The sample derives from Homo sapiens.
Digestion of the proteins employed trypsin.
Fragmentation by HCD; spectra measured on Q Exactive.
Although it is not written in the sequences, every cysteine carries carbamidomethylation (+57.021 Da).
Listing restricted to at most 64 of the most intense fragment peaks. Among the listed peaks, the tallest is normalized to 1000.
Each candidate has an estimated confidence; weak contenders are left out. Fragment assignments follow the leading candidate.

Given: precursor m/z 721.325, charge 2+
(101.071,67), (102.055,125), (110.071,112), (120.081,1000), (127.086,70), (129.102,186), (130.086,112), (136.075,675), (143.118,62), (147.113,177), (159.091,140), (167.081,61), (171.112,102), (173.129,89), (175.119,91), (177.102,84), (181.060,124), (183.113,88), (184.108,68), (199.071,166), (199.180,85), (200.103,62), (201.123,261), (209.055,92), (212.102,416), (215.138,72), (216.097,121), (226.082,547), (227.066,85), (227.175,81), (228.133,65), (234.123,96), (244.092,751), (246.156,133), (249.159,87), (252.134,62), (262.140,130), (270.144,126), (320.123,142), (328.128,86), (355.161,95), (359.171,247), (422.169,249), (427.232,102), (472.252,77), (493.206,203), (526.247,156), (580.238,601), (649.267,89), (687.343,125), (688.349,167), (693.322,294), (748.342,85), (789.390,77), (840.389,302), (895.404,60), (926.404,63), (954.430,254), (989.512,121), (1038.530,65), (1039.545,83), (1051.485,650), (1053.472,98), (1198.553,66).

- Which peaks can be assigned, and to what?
  147.113	y1+
262.140	y2+
422.169	y3+
493.206	y4+
580.238	y5+
693.322	y6+
840.389	y7+
954.430	y8+
1051.485	y9+
526.247	y9++
1198.553	y10+
244.092	b2+
129.102	y1-H2O+
130.086	y1-NH3+
226.082	b2-H2O+
227.066	b2-NH3+
102.055	a1+
216.097	a2+
173.129	int(LS-CO)
183.113	int(LS-H2O)
184.108	int(PN-CO)
201.123	int(LS)
212.102	int(PN)
359.171	int(NFP)
472.252	int(PNFL)
120.081	imm. F

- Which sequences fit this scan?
  ENFPNFLSACDK (almost certain)

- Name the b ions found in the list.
  b2.

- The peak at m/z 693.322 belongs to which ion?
  m/z 693.322 is y6+: the last 6 residues (LSACDK), charge 1+.